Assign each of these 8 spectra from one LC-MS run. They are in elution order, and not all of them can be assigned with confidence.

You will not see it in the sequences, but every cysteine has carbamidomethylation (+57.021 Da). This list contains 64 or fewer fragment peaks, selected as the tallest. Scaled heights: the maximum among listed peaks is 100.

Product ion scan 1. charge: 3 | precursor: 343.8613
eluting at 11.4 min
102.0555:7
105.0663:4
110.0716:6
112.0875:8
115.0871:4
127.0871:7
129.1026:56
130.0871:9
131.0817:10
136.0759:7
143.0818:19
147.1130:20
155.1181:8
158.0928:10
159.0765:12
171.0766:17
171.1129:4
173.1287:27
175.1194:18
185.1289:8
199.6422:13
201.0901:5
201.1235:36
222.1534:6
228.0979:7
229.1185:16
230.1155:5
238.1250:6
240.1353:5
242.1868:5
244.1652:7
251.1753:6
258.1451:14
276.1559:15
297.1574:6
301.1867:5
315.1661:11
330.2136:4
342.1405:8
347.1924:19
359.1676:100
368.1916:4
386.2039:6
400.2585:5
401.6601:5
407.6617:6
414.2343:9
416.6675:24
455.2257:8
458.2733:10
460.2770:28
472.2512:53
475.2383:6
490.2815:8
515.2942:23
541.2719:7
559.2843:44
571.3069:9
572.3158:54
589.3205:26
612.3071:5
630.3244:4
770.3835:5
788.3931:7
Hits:
1) LKSAASLN(-nh3)SR: 0.65
Annotation:
y3 359.1676
y4 472.2512
y5 559.2843
y1 175.1194
y1-NH3 158.0928
y3-NH3 342.1405
imm(R-NH3) 112.0875
y4-NH3 455.2257
y8 788.3931
y5-H2O 541.2719
y8-H2O 770.3835
y6-H2O 612.3071
b2 242.1868
b4 400.2585
internal SAA 230.1155
y6 630.3244

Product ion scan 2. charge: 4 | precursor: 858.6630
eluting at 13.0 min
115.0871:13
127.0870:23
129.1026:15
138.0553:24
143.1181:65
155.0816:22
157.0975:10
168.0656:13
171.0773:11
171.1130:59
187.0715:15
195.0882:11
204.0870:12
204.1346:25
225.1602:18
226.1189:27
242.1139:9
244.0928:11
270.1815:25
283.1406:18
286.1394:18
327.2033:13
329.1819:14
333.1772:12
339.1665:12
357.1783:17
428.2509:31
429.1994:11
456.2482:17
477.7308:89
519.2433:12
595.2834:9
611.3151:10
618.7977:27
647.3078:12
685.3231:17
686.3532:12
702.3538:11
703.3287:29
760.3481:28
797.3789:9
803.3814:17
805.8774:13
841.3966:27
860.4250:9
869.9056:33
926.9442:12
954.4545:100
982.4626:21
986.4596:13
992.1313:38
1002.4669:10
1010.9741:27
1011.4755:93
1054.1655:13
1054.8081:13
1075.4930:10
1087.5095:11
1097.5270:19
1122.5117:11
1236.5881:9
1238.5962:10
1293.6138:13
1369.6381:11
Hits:
1) GLVGEP(ox)GPAGSKGESGNKGEPGSVGAQGPPGPSGEEGK: 0.15
2) GLVGEPGPAGSKGESGNKGEP(ox)GSVGAQGPPGPSGEEGK: 0.15
Localization is not certain.
Annotation, assuming the first:
y10 954.4545
y11 1011.4755
y10^2 477.7308
a2 143.1181
b2 171.1130
a5 428.2509
y7 703.3287
y8 760.3481
internal GPA 226.1189
b3 270.1815
y2 204.1346
internal GP-CO 127.0870
internal GP 155.0816
internal VGE 286.1394
internal QGP 283.1406
b5 456.2482
internal GE 187.0715
y1-H2O 129.1026
b4 327.2033
internal P(ox)GPA 339.1665
y3 333.1772
y5 519.2433
y9^2 429.1994
y12-NH3 1122.5117
internal P(ox)G 171.0773
internal VG 157.0975
y27-H2O^2 1238.5962
internal PGS 242.1139

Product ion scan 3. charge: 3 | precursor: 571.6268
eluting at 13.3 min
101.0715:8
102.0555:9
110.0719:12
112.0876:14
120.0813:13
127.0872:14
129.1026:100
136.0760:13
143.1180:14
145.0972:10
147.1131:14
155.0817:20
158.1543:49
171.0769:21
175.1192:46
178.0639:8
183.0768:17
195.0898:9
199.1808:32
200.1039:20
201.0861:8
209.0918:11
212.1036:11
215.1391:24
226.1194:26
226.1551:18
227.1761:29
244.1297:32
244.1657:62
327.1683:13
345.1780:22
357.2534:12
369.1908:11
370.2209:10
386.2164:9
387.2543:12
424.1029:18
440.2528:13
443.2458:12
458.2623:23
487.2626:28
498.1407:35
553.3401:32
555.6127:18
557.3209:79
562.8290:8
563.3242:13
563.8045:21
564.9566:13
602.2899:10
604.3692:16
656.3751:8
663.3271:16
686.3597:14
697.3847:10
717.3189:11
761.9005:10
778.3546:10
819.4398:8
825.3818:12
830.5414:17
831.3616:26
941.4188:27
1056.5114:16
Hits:
1) RFPVGPPKNDDTPNR as its M+3 isotope: 0.50
2) RFPVGPPKN(deam)DDTPNR as its M+2 isotope: 0.40
A deamidated peptide is hard to tell from a heavier isotope of the unmodified one.
Annotation, assuming the first:
b5 557.3209
y1 175.1192
y4 487.2626
y7 831.3616
y9 1056.5114
imm(R-NH3) 112.0876
imm(F) 120.0813
precursor-NH3^3 564.9566
y6 717.3189
y3-NH3 369.1908
y5 602.2899
y3 386.2164

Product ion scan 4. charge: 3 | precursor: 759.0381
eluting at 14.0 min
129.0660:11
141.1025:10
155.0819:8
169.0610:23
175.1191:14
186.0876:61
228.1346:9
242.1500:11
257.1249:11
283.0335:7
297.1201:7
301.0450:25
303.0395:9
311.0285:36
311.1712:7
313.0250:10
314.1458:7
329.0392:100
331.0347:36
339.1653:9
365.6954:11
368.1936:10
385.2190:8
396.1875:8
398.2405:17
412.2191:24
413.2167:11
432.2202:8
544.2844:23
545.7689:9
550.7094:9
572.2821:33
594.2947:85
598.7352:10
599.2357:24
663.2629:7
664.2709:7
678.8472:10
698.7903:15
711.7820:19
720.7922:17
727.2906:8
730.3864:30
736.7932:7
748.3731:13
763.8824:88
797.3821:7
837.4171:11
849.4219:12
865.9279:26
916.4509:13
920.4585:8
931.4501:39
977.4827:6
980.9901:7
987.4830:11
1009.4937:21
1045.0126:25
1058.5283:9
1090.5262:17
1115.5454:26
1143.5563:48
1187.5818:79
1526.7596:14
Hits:
1) GQAGVMGFPGPKGTAGEP(ox)GKAGER as its M+3 isotope: 0.40
Annotation:
b2 186.0876
y7 730.3864
b2-NH3 169.0610
y1 175.1191
y9 916.4509
y10 987.4830
b3 257.1249
y7^2 365.6954
b5 413.2167
b15^2 678.8472
y4 432.2202
b5-NH3 396.1875
a5 385.2190
b4 314.1458
b4-NH3 297.1201

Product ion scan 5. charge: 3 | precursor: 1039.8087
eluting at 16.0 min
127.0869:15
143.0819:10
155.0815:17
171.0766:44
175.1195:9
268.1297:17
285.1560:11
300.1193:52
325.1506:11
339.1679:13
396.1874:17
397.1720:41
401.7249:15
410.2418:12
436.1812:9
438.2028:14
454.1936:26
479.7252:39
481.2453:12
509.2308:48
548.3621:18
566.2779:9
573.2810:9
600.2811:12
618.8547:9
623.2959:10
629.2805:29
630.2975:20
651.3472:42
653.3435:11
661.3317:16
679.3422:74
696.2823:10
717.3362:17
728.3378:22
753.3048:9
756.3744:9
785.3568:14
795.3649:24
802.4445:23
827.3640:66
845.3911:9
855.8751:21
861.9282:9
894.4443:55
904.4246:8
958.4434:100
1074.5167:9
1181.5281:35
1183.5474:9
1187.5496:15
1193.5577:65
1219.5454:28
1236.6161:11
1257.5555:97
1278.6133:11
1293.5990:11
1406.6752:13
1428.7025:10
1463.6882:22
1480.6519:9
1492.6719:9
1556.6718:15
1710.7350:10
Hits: not identified

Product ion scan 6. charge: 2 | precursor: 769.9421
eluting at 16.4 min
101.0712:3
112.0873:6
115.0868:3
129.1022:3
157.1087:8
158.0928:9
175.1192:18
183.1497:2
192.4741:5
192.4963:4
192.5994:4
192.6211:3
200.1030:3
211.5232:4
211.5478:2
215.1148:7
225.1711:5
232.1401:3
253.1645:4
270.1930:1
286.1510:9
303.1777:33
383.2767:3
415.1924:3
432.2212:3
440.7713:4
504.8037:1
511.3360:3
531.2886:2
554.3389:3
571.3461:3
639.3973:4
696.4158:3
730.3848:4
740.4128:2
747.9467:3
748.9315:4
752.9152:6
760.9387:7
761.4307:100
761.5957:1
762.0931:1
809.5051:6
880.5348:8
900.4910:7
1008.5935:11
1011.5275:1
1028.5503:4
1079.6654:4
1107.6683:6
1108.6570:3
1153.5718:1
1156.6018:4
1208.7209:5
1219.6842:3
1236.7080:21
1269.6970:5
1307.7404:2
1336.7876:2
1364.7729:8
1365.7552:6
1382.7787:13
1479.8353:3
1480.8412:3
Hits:
1) RLLQQGLAQVEAGR: 0.99
Modified residues: none
Matched intensity: 84%
Bond coverage: 13 of 13
Peptide ends: one end was not made by the enzyme
Stretches of unproven order: none
Annotation:
precursor-NH3^2 761.4307
y3 303.1777
b11 1236.7080
y1 175.1192
y13 1382.7787
b9 1008.5935
y1-NH3 158.0928
y3-NH3 286.1510
b13 1364.7729
b8 880.5348
y1-H2O 157.1087
precursor-H2O^2 760.9387
y9 900.4910
y2-NH3 215.1148
imm(R-NH3) 112.0873
b10 1107.6683
b7 809.5051
y13-NH3 1365.7552
y12 1269.6970
a11 1208.7209
b5 639.3973
y7 730.3848
b2-NH3 253.1645
b8^2 440.7713
y10 1028.5503
y11 1156.6018
a10 1079.6654
imm(Q) 101.0712
b11-NH3 1219.6842
b3 383.2767
internal AQ 200.1030
b6 696.4158
b4 511.3360
y4 432.2212
y2 232.1401
b10^2 554.3389
y4-NH3 415.1924
b12 1307.7404
y5 531.2886
b9^2 504.8037
b2 270.1930
y10-NH3 1011.5275

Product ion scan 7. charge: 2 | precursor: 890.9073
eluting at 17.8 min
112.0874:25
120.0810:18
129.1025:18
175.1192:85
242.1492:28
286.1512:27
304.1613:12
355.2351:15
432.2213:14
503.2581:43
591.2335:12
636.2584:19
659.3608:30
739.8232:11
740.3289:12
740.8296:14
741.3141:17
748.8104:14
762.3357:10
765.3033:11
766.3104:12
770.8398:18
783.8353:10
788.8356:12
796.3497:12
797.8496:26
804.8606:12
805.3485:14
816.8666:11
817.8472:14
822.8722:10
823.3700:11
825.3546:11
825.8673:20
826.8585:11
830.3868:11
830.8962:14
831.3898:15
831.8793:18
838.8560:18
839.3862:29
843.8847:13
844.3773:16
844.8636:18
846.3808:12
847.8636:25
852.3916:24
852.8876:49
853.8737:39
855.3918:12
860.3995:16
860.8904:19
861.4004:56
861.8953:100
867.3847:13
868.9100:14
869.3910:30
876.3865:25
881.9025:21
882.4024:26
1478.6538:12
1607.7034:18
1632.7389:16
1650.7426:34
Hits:
1) IQLVEEELDRAQER, carrying an iron(III) ion in place of three protons (+52.911 Da) at an undetermined site: 0.90
Annotation:
y1 175.1192
y4 503.2581
y5 659.3608
b2 242.1492
y2-H2O 286.1512
precursor-NH3^2 882.4024
imm(R-NH3) 112.0874
precursor-H2O^2 881.9025
b5 636.2584
b3 355.2351
y3 432.2213
y2 304.1613
b6 765.3033
y13-H2O^2 825.3546

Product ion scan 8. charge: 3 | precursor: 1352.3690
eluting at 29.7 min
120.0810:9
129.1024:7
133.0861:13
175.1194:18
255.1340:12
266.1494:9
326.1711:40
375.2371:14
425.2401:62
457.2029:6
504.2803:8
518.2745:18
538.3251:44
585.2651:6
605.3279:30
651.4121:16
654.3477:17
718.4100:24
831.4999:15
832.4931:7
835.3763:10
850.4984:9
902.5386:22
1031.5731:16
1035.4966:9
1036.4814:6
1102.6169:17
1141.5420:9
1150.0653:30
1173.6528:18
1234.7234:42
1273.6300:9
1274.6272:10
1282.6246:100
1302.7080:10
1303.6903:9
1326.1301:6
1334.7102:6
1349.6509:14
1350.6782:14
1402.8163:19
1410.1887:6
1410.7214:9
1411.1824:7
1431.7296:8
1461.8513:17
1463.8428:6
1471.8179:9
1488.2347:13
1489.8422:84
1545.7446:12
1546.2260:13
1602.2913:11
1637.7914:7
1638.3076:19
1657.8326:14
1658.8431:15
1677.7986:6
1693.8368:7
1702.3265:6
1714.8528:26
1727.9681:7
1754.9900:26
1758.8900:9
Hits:
1) ALAAVLLQ(deam)ALDRPASPPAPSGSQQGPEEEAAEALLTETVR: 0.80
Annotation:
y25^2 1282.6246
y5 605.3279
y22^2 1150.0653
y16 1714.8528
y6 718.4100
y8 902.5386
y1 175.1194
y11 1173.6528
y10 1102.6169
y9 1031.5731
y15 isotope 1658.8431
y7 831.4999
y3 375.2371
y15 1657.8326
y29^2 1488.2347
y30^2 1545.7446
y31^2 1602.2913
y12 1302.7080
y25-H2O^2 1273.6300
y34^2 1758.8900
y22-NH3^2 1141.5420
b27-H2O^2 1303.6903
internal PPA 266.1494
y13 1431.7296
y4 504.2803
y32^2 1637.7914
y33-NH3^2 1693.8368
internal PSGSQQ 585.2651
internal PSGSQ 457.2029
y26^2 1326.1301
y33^2 1702.3265
y28^2 1410.1887

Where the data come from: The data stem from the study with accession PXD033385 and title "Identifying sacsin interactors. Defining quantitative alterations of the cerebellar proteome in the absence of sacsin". The study's record names Homo sapiens and Mus musculus. Mouse cerebellum lysed in 8 M urea, in-solution trypsin digestion, label-free nLC-ESI-MS/MS on Orbitrap Exploris 480; sacsin immunoprecipitation eluates from differentiated SH-SY5Y cells analysed on Q Exactive HF. Recorded for this sample: strain: SH-SY5Y; material: SH-SY5Y cells differentiated into neurons; genotype: wild type; treatment: anti-sacsin immunoprecipitation; extract: sacsin immunoprecipitation eluate; method: Q Exactive HF. Protease: trypsin. Fragmentation by HCD.